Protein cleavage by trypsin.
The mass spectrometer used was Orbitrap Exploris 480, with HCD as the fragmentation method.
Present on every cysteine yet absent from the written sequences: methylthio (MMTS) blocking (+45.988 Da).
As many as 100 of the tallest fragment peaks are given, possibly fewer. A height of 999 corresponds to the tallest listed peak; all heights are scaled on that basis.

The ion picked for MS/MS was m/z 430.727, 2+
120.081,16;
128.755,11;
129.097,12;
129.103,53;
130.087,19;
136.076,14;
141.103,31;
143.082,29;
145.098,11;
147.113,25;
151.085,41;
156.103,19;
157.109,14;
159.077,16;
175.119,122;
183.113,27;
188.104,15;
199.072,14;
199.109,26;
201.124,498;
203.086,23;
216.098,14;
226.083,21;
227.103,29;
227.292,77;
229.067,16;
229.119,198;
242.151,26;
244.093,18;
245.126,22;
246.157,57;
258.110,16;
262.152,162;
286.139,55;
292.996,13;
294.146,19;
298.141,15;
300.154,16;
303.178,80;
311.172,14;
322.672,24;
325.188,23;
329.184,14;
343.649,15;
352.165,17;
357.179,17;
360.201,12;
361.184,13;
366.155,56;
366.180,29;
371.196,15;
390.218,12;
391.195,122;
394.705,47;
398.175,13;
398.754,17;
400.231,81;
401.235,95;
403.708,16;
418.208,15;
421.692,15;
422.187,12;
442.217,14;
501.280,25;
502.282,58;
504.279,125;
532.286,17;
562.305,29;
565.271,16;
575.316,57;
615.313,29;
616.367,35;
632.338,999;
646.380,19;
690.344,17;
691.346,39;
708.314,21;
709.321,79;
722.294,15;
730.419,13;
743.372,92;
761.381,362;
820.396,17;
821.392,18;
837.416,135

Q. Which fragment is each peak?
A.
175.12  y1
262.15  y2
391.20  y3
504.28  y4
575.32  y5
632.34  y6
761.38  y7
229.12  b2
286.14  b3
357.18  b4
157.11  y1-H2O
245.13  y2-NH3
615.31  y6-NH3
743.37  y7-H2O
201.12  a2
329.18  a4
242.15  GAI internal
258.11  EGA internal
371.20  EGAI internal

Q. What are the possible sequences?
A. {"VEGAIESR": "99%"}

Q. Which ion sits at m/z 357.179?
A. The peak at m/z 357.179 is the ion b4, which here means the first 4 residues (VEGA), charge 1+.

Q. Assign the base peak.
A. The identity of the m/z 632.338 peak is y6: the last 6 residues (GAIESR), charge 1+.

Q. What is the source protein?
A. Metacaspase-4 (AMC4, O64517), residues 183 to 190 (shared; other genes: 1).